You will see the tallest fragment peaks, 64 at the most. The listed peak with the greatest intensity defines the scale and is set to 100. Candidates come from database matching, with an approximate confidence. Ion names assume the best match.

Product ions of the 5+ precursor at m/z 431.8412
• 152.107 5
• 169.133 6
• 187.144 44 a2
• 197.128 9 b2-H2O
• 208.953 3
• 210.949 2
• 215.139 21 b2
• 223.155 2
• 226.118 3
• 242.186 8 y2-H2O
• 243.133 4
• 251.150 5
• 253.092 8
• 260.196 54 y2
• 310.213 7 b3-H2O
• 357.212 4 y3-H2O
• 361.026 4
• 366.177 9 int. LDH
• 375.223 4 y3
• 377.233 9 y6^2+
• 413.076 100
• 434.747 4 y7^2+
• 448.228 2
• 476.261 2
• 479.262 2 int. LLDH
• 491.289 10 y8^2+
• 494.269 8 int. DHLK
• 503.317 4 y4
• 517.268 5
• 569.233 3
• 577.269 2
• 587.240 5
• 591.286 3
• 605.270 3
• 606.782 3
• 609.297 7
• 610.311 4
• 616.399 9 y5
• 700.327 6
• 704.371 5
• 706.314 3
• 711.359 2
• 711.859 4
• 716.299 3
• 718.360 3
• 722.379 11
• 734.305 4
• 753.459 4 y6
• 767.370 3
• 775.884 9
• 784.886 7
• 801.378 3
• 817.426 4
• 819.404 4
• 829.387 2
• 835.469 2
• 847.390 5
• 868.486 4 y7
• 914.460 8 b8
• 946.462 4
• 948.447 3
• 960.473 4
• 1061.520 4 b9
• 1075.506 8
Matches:
- LTLEEGRDFLLDHLKDIK (near certain, 99%)
Molecular formula: C97H159N25O30; Theoretical neutral mass: 2154.1685 Da; Precursor mass error: +0.5 ppm; Explained intensity: 45%; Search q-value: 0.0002; Protein: [NU+] prion formation protein 1 (NEW1, Q08972); Order not fixed by the main ion series: L1-T2, L3-D8, I17-K18

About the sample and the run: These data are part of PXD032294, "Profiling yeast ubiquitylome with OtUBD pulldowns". The sample was sourced from Saccharomyces cerevisiae. Sample details: material: whole cell lysate, affinity pulldown eluate; medium: YPD; time: mid-exponential phase. The peptides come from proteins digested with trypsin. Tandem mass spectra were obtained on Q Exactive.